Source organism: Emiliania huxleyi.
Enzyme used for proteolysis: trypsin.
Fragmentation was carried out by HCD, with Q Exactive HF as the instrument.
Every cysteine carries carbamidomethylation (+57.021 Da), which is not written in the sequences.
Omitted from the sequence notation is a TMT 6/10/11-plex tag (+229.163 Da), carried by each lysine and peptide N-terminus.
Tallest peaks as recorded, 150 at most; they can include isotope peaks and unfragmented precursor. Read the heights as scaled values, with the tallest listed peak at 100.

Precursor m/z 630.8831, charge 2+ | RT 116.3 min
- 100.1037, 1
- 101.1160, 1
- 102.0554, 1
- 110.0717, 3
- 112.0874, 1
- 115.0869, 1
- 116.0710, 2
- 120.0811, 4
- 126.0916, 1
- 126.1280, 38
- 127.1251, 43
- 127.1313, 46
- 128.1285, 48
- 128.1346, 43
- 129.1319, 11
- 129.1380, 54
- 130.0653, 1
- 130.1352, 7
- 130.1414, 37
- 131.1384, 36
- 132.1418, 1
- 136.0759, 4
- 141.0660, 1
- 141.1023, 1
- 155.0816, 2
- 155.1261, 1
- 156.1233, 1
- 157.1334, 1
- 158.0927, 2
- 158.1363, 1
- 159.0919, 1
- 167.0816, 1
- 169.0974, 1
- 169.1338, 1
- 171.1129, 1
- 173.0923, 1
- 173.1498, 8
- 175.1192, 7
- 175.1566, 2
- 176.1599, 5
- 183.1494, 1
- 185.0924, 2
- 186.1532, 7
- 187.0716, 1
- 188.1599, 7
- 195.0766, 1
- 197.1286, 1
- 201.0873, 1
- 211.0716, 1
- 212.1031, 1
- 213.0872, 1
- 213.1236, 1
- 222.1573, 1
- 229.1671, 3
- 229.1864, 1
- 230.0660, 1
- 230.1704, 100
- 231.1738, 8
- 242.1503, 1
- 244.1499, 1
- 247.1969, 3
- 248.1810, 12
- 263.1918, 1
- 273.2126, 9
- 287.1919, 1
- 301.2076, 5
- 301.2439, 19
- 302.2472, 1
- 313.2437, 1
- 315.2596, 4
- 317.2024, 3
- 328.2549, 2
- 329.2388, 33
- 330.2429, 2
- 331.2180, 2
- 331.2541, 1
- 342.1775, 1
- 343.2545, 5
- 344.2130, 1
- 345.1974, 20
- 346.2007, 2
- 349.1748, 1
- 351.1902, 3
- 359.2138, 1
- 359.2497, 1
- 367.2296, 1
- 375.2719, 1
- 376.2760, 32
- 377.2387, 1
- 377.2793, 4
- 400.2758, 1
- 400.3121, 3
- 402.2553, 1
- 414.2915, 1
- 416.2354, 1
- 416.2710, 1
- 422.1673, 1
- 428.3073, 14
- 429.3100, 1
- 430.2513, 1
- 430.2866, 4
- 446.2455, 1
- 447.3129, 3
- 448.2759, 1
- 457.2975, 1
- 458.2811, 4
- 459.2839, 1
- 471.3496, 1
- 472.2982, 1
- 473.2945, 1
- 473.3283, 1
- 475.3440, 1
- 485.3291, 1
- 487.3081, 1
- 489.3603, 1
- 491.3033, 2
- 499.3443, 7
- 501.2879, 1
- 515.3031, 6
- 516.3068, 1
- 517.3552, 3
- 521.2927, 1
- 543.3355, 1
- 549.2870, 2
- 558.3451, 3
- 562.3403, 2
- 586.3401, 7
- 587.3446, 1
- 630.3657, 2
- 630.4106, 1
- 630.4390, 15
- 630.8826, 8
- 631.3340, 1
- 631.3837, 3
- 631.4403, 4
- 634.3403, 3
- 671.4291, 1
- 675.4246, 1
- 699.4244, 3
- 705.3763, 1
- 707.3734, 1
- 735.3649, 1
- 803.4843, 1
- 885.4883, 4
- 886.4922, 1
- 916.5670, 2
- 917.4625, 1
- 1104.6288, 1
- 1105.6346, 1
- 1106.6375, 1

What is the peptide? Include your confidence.
DLGALADK (99%)

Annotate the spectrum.
376.2760 y1+, 491.3033 y2+, 562.3403 y3+, 675.4246 y4+, 803.4843 y6+, 916.5670 y7+, 345.1974 b1+, 458.2811 b2+, 515.3031 b3+, 586.3401 b4+, 699.4244 b5+, 885.4883 b7+, 359.2497 y1-NH3+, 473.2945 y2-H2O+, 317.2024 a1+, 430.2866 a2+, 487.3081 a3+, 558.3451 a4+, 671.4291 a5+, 630.8826 p++, 242.1503 int. LGA, 230.1704 intact tag, 126.1280 tag reporter, 127.1251 tag reporter, 127.1313 tag reporter, 128.1285 tag reporter, 128.1346 tag reporter, 129.1319 tag reporter, 129.1380 tag reporter, 130.1352 tag reporter, 130.1414 tag reporter, 131.1384 tag reporter, 132.1418 tag reporter isotope, 231.1738 intact tag isotope, 346.2007 b1+ isotope, 377.2793 y1+ isotope, 459.2839 b2+ isotope, 516.3068 b3+ isotope, 587.3446 b4+ isotope, 631.3837 p++ isotope, 886.4922 b7+ isotope

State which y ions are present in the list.
y1, y2, y3, y4, y6 and y7.

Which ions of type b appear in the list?
b1, b2, b3, b4, b5 and b7.

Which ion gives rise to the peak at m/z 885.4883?
At m/z 885.4883 the ion is b7+, which denotes the first 7 residues (DLGALAD), charge 1+.